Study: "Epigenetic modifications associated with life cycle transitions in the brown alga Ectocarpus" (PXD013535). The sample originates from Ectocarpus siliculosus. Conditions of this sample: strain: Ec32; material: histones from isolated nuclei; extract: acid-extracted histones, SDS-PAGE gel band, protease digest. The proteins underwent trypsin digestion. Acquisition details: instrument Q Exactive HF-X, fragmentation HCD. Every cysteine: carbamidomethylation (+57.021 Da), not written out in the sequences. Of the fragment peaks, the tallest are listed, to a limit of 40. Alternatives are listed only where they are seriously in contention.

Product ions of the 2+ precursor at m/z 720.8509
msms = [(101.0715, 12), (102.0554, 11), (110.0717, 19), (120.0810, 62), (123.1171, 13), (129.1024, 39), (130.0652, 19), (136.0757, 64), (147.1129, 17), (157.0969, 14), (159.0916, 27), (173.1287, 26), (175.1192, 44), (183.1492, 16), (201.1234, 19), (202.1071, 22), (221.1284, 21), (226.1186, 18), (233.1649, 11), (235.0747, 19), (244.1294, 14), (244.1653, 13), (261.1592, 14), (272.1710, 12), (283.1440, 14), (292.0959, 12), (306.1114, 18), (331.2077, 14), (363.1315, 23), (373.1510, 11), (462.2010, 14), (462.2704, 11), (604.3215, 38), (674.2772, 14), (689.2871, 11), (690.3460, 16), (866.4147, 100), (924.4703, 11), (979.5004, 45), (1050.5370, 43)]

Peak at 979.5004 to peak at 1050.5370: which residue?
With a residue mass of 71.0371, alanine (A) matches the gap of 71.0366.

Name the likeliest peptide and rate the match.
1. VGSM(ox)AIFDSWGVR (99%)

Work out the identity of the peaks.
120.0810 -> imm. F, 129.1024 -> a2, 157.0969 -> b2, 159.0916 -> imm. W, 175.1192 -> y1, 226.1186 -> b3-H2O, 233.1649 -> int(IF-CO), 235.0747 -> int(SM(ox)), 244.1294 -> b3, 261.1592 -> int(IF), 292.0959 -> int(GSM(ox)), 306.1114 -> int(SM(ox)A), 331.2077 -> y3, 363.1315 -> int(GSM(ox)A), 373.1510 -> b4-H2O, 462.2010 -> b5, 604.3215 -> y5, 866.4147 -> y7, 979.5004 -> y8, 1050.5370 -> y9

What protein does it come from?
Large ribosomal subunit protein uL3m (Rpl3, D8LR42), residues 125 to 137.